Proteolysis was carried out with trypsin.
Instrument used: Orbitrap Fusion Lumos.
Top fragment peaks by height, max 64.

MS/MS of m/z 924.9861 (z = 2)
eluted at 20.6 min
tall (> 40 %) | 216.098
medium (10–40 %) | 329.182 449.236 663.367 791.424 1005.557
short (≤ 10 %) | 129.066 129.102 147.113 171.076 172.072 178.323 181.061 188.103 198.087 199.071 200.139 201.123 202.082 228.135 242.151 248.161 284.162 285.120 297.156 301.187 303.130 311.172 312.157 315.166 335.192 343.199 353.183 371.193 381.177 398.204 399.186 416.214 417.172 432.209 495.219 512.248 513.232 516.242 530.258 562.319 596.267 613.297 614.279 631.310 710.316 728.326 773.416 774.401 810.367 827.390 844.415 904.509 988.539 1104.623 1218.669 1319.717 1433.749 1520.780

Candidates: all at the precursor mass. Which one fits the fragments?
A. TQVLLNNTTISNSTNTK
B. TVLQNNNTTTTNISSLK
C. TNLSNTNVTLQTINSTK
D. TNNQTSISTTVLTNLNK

Choose C, TNLSNTNVTLQTINSTK. The b and y ion matches total 4 for A, 2 for B, 20 for C and 2 for D.

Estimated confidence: firm
Labelled peaks: y1-H2O 129.10, y1 147.11, a2 188.10, b2-H2O 198.09, b2-NH3 199.07, int. NL-CO 200.14, int. LS 201.12, int. SN 202.08, b2 216.10, int. NL 228.14, int. LQ 242.15, y2 248.16, int. SNT-H2O 285.12, int. NLS-H2O 297.16, a3 301.19, int. SNT 303.13, b3-H2O 311.17, b3-NH3 312.16, int. NLS 315.17, b3 329.18, y3 335.19, int. TLQ 343.20, b4-H2O 398.20, b4-NH3 399.19, b4 416.21, int. SNTN 417.17, y4-NH3 432.21, y4 449.24, b5-H2O 512.25, b5-NH3 513.23, b5 530.26, y5 562.32, b6-H2O 613.30, b6-NH3 614.28, b6 631.31, y6 663.37, b7-NH3 728.33, y7-H2O 773.42, y7-NH3 774.40, y7 791.42, b8-NH3 827.39, b8 844.42, y8 904.51, y9-NH3 988.54, y9 1005.56, y10 1104.62, y11 1218.67, y12 1319.72, y13 1433.75, y14 1520.78